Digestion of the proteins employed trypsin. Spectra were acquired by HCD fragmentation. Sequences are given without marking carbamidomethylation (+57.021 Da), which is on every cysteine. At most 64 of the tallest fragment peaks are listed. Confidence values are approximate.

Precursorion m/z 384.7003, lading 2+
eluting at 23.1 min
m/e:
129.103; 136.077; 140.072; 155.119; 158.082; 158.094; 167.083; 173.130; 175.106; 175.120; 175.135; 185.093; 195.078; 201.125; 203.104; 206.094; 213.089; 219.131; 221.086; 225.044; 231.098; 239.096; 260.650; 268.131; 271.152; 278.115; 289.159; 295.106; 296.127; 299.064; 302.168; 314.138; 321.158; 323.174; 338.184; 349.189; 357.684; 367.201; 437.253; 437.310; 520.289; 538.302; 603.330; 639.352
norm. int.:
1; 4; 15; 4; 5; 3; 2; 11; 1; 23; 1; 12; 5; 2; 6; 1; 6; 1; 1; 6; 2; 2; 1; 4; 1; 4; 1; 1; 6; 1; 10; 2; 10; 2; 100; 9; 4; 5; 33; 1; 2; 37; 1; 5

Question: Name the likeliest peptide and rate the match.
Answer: ETTVYR (very strong)

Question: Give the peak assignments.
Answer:
- y1+, 175.120
- y2+, 338.184
- y3+, 437.253
- y4+, 538.302
- y5+, 639.352
- b2+, 231.098
- y1-NH3+, 158.094
- y2-NH3+, 321.158
- y4-H2O+, 520.289
- y4-H2O++, 260.650
- b2-H2O+, 213.089
- b3-H2O+, 314.138
- a2+, 203.104
- int(TV-CO), 173.130
- int(TV), 201.125
- imm(Y), 136.077

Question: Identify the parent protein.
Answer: Surfeit locus protein 2 (SURF2, Q15527), residues 216 to 221.

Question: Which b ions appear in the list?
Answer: b2.